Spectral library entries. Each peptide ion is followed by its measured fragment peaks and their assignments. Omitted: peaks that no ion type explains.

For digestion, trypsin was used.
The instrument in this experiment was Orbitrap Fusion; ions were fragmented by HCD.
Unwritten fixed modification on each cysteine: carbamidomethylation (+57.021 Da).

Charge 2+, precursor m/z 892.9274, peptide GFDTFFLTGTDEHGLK
147.112 46 y1
177.102 35 a2
205.097 20 b2
320.123 28 b3
403.160 29 b4-H2O
421.172 27 b4
454.274 29 y4
550.232 23 b5-H2O
568.241 17 b5
856.414 48 y8
957.460 100 y9
1070.543 59 y10
1217.612 53 y11
1580.743 16 y14
Reliability: very high

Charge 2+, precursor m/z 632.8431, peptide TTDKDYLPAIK
129.102 64 y1-H2O
130.086 44 y1-NH3
136.076 13 imm. Y
147.113 73 y1
169.097 14 int. PA
175.107 27 a2
185.092 12 b2-H2O
203.102 23 b2
244.129 19 int. DK
260.196 45 y2
282.181 15 int. LPA
300.118 16 b3-H2O
318.129 7 b3
331.233 10 y3
428.286 100 y4
467.728 8 b8(2+)
474.280 18 y8(2+)
531.793 16 y9(2+)
541.369 16 y5
561.250 13 b5
582.316 17 y10(2+)
623.835 13 precursor-H2O(2+)
704.431 29 y6
724.312 10 b6
819.458 52 y7
837.395 28 b7
947.552 20 y8
1005.484 27 b9
1062.577 25 y9
1118.565 12 b10
Reliability: very high